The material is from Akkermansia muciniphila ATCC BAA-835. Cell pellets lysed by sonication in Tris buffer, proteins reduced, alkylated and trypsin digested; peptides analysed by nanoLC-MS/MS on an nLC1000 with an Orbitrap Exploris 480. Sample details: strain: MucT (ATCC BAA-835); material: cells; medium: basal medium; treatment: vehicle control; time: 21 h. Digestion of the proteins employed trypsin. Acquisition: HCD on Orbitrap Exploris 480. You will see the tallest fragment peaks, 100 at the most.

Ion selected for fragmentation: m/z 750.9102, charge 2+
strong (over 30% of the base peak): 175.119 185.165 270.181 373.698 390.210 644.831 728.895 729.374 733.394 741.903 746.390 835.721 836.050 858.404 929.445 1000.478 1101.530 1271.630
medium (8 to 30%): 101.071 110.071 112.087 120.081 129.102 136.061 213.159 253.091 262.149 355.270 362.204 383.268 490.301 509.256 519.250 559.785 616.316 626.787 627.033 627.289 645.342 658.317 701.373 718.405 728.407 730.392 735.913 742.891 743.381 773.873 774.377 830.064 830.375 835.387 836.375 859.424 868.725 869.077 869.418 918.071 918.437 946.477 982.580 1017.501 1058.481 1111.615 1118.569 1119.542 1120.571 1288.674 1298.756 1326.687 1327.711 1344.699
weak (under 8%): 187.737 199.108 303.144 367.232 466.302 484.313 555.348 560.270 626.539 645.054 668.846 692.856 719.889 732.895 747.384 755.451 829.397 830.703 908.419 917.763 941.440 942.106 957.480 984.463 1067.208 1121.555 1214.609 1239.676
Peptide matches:
  VLGLTAAEAREQSR	confident
Modified residues: none | Calculated monoisotopic mass: 1499.8056 Da | Intensity explained: 55% | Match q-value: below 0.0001 | Species: Akkermansia muciniphila | Measured neutral mass: 1499.806 Da | Stretches of unproven order: A7-E8, A9-R10
Interpreted peaks: imm(Q) = 101.071; imm(R-NH3) = 112.087; y1 = 175.119; a2 = 185.165; b2 = 213.159; y2 = 262.149; b3 = 270.181; a4 = 355.270; b4 = 383.268; y3 = 390.210; b5-H2O = 466.302; b5 = 484.313; y9^2 = 509.256; y4 = 519.250; b6 = 555.348; y10^2 = 559.785; y11^2 = 616.316; y12^2 = 644.831; y5-NH3 = 658.317; y13-NH3^2 = 692.856; y13^2 = 701.373; y6-NH3 = 729.374; p-H2O^2 = 741.903; y6 = 746.390; y7-NH3 = 858.404; y8-NH3 = 929.445; y8 = 946.477; b10 = 982.580; y9-NH3 = 1000.478; y9 = 1017.501; y10-NH3 = 1101.530; b11 = 1111.615; y10 = 1118.569; y11-NH3 = 1214.609; b12 = 1239.676; y12-NH3 = 1271.630; y12 = 1288.674; b13 = 1326.687